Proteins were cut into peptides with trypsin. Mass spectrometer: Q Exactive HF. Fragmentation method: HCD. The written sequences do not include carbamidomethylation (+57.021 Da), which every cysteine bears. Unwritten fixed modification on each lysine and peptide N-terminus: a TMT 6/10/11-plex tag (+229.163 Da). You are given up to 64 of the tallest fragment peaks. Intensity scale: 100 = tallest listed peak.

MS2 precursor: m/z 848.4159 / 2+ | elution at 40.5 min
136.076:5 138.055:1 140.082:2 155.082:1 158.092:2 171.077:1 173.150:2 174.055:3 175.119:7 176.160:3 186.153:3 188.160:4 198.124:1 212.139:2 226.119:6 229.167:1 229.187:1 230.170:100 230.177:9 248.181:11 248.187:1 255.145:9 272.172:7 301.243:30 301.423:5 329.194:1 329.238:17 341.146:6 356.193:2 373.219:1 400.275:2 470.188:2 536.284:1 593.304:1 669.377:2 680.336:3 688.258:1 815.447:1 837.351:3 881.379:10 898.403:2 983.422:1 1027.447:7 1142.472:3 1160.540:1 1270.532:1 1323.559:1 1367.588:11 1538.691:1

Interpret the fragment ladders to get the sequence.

The precursor m/z of 848.4159 at charge 2+ translates to a neutral mass of 1694.817 Da.

y ladder from the C-terminus, baseline water + proton = 19.018:
y1 175.119: +156.101 = R
y2 272.172: +97.053 = P
y3 373.219: +101.047 = T
y4 536.284: +163.065 = Y
y5 593.304: +57.020 = G
y6 680.336: +87.032 = S
y ion 898.403: +218.067 = tentatively A + M(+15.99), or M + S, order unknown
y ion 1027.447: +129.044 = E
y ion 1142.472: +115.025 = D
y ion 1270.532: +128.060 = Q
y ion 1367.588: +97.056 = P
MH+ minus the last y ion: 328.24 = V with the terminal +229.16

b ions read from the N-terminal end; the starting point is a proton (1.007):
b1 329.238: +328.231 = V with the terminal +229.16
b ion 669.377: +340.139 = a gap, not read here
b ion 1160.540: +491.163 = a gap, not read here

That gives VPQDE[gap 218.067]SGYTPR; these steps do not settle the rest.

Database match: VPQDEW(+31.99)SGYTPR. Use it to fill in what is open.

218.067: W(+31.99), 218.069 by calculation
Calculated mass 1694.810 Da; observed 1694.817 Da.

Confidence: 90%
Marked peaks:
175.119	y1
272.172	y2
373.219	y3
536.284	y4
593.304	y5
680.336	y6
898.403	y7
1027.447	y8
1142.472	y9
1270.532	y10
1367.588	y11
329.238	b1
669.377	b4
1160.540	b8
158.092	y1-NH3
255.145	y2-NH3
356.193	y3-NH3
881.379	y7-NH3
301.243	a1
198.124	internal-PQ-CO
226.119	internal-PQ
341.146	internal-PQD
470.188	internal-PQDE
688.258	internal-PQDEW(+31.99)
136.076	immonium Y
230.170	whole tag